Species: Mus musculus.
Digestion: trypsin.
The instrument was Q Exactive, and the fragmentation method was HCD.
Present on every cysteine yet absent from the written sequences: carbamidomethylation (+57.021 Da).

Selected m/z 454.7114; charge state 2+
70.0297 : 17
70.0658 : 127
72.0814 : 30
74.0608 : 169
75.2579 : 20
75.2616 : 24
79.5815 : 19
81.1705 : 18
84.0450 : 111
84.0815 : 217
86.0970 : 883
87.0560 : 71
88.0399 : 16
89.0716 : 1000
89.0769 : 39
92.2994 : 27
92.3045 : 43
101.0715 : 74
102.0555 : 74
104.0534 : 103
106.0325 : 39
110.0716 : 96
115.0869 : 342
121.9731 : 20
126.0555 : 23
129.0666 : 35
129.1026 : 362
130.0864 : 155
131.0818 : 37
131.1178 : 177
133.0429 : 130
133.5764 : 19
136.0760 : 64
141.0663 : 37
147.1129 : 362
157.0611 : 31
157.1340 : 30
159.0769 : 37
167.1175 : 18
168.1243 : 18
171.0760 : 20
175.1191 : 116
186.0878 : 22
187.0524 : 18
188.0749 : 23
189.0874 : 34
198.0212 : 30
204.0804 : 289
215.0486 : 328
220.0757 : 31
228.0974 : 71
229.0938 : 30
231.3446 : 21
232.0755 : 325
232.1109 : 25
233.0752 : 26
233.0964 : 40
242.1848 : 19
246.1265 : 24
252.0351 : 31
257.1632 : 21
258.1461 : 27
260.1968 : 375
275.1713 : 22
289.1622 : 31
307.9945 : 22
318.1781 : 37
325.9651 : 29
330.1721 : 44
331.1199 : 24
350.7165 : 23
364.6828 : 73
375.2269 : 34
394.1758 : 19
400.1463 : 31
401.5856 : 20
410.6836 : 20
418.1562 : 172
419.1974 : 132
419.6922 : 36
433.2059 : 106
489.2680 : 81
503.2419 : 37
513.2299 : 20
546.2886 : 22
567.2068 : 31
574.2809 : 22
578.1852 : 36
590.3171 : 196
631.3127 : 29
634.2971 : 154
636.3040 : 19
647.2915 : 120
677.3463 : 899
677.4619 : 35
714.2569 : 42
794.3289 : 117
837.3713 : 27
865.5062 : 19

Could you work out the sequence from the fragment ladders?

The precursor ion (m/z 454.7114, charge 2+) has a neutral mass of 907.408 Da.

y series | from C-terminus | start H2O + H+ (19.018):
y1 147.1129: +128.0951 = K
y2 260.1968: +113.0839 = L/I
y3 375.2269: +115.0301 = D
y4 489.2680: +114.0411 = N
y5 590.3171: +101.0491 = T
y6 677.3463: +87.0292 = S
y7 837.3713: +160.0250 = C(+57.02)
Mass difference, last y ion to MH+: 71.04 = A

The sequence assigned to this spectrum is ACSTNDLK, and its computed mass is 907.407 Da. Caveat: nothing in these steps tells L from I.

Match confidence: 99%
Annotated peaks:
imm T: 74.0608
imm K-NH3: 84.0815
imm L/I: 86.0970
imm N: 87.0560
imm D: 88.0399
y1-H2O: 129.1026
y1-NH3: 130.0864
imm C(cam): 133.0429
y1: 147.1129
a2: 204.0804
b2: 232.0755
y2-H2O: 242.1848
y2: 260.1968
y6-H2O++: 330.1721
y3: 375.2269
y7-NH3++: 410.6836
internal-STND: 418.1562
y7++: 419.1974
y4: 489.2680
y5: 590.3171
y6: 677.3463
y7: 837.3713